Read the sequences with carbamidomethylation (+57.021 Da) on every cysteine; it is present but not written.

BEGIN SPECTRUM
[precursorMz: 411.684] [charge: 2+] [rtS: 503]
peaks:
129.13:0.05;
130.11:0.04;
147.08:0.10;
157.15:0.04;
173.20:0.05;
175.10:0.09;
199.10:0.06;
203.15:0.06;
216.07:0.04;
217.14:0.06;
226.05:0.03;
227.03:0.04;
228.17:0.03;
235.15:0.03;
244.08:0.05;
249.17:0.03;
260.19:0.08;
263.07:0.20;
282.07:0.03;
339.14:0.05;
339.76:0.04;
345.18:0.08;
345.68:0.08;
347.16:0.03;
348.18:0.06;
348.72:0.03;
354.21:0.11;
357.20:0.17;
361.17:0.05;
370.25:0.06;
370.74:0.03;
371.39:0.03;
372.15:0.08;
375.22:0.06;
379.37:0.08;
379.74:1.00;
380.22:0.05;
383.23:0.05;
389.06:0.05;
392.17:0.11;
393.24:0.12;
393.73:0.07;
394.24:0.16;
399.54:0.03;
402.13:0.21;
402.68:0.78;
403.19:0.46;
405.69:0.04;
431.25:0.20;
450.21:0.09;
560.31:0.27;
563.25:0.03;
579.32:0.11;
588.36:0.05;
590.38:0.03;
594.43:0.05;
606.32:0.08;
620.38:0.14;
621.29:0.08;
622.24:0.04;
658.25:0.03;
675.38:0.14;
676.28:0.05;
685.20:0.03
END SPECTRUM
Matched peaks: {"y1-H2O": 129.13, "y1": 147.08, "a2": 235.15, "y2": 260.19, "b2": 263.07, "y3-NH3": 357.20, "b3": 392.17, "precursor-H2O^2": 402.68, "y4": 431.25, "y5": 560.31, "b5": 563.25, "y6": 675.38, "b6": 676.28}
Sequences that fit:
1. M[Oxidation]DEGNLK (firm)
Modified residues: oxidation on M1; Monoisotopic mass: 821.3589 Da; Explained intensity: 33%; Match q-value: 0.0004; Organism: Prymnesium parvum; Order not fixed by the main ion series: G4-N5

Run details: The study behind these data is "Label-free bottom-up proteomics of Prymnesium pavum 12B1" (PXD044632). Species of origin: Prymnesium parvum. Sample details: strain: 12B1; material: lyophilized cell pellet; extract: tryptic peptides (urea/SDS lysate). The digestion used trypsin. The measurements used Orbitrap Fusion as the mass spectrometer and CID for fragmentation. Fragment tolerance: 0.5 m/z.